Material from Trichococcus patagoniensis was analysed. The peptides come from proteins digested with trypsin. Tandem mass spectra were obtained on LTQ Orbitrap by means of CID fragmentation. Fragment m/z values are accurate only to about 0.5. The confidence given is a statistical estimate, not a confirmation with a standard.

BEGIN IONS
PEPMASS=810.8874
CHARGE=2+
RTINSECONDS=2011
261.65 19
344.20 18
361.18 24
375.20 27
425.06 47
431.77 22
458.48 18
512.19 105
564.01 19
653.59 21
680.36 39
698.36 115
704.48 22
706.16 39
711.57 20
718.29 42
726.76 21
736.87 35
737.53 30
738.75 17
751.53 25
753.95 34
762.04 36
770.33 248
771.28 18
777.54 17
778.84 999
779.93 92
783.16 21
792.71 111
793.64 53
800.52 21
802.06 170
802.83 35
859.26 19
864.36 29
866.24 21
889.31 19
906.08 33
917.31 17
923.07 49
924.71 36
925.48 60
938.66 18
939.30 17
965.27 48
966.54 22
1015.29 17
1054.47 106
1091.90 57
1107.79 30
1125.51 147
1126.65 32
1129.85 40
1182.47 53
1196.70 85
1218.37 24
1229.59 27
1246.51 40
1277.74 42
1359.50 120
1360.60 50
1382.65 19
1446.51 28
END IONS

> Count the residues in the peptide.
Residues: 13.

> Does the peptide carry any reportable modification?
Yes, it bears oxidation on M2.

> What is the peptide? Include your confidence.
1. NM[+15.9949]YAAENIWHSIR [firm, 99%]

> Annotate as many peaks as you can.
  375.20 y3
  425.06 b3
  512.19 y4
  698.36 y5
  753.95 y12^2
  802.06 prec-18^2
  925.48 y7
  1054.47 y8
  1125.51 y9
  1126.65 y9 M+1
  1196.70 y10
  1246.51 b10
  1359.50 y11
  1360.60 y11 M+1
  1446.51 b12

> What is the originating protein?
Aldehyde-alcohol dehydrogenase (C8U37_1337, A0A2T5I843), residues 81 to 93.